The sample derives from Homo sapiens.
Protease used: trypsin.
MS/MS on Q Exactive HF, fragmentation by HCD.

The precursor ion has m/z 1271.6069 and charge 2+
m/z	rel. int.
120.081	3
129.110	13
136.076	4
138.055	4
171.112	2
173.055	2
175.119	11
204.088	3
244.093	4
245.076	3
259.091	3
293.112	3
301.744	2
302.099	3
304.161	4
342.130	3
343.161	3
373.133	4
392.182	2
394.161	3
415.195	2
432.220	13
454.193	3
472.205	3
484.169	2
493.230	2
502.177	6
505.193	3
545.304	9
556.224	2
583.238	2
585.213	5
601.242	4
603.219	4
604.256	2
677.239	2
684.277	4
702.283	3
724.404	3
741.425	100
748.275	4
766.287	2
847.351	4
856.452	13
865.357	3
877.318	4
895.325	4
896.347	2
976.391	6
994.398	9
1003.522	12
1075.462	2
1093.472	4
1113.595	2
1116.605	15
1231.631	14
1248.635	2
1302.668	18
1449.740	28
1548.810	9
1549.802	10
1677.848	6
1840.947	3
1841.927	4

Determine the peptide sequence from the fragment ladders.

Taking the precursor at m/z 1271.6069 with its charge of 2+, we get a neutral mass of 2541.199 Da.

In the y series, reading runs from the C-terminus and begins at water plus a proton (19.018):
y1 175.119: +156.101 = R
y2 304.161: +129.042 = E
y3 432.220: +128.059 = Q
y4 545.304: +113.084 = L/I
y6 741.425: +196.121 = a gap consistent with P + V
y7 856.452: +115.027 = D
y8 1003.522: +147.070 = F
y9 1116.605: +113.083 = L/I
y10 1231.631: +115.026 = D
y11 1302.668: +71.037 = A
y12 1449.740: +147.072 = F
y13 1548.810: +99.070 = V
y14 1677.848: +129.038 = E
Difference between MH+ and the last y ion: 864.36 = unidentified residues

We read the b series from the N-terminus, starting from a proton (1.007):
b2 171.112: +170.105 = a gap consistent with A + V, or G + L/I
b4 343.161: +172.049 = a gap consistent with D + G
b5 472.205: +129.044 = E
b6 601.242: +129.037 = E
b8 865.357: +264.115 = a gap consistent with T + Y
b9 994.398: +129.041 = E
b10 1093.472: +99.074 = V

These steps get as far as (170.105 Da)(172.049 Da)EE(264.115 Da)EVFADLFD(196.121 Da)LQER, leaving the gaps open. Any L could be I.

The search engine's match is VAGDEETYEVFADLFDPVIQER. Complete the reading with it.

VA accounts for the 170.105 gap (calc. 170.106).
GD accounts for the 172.049 gap (calc. 172.048).
TY accounts for the 264.115 gap (calc. 264.111).
PV accounts for the 196.121 gap (calc. 196.121).
The whole peptide comes to 2541.191 Da, against 2541.199 measured.

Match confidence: 0.99
Peak identities: 120.081 (imm. F), 136.076 (imm. Y), 171.112 (b2), 173.055 (internal GD), 175.119 (y1), 244.093 (internal AGD), 245.076 (internal DE), 259.091 (internal EE), 293.112 (internal YE), 302.099 (internal GDE), 304.161 (y2), 343.161 (b4), 373.133 (internal AGDE), 392.182 (internal YEV), 394.161 (internal ETY), 415.195 (y3-NH3), 432.220 (y3), 454.193 (b5-H2O), 472.205 (b5), 493.230 (internal TYEV), 545.304 (y4), 583.238 (b6-H2O), 601.242 (b6), 684.277 (b7-H2O), 724.404 (y6-NH3), 741.425 (y6), 847.351 (b8-H2O), 856.452 (y7), 865.357 (b8), 976.391 (b9-H2O), 994.398 (b9), 1003.522 (y8), 1075.462 (b10-H2O), 1093.472 (b10), 1116.605 (y9), 1231.631 (y10), 1302.668 (y11), 1449.740 (y12), 1548.810 (y13), 1549.802 (y13 isotope), 1677.848 (y14)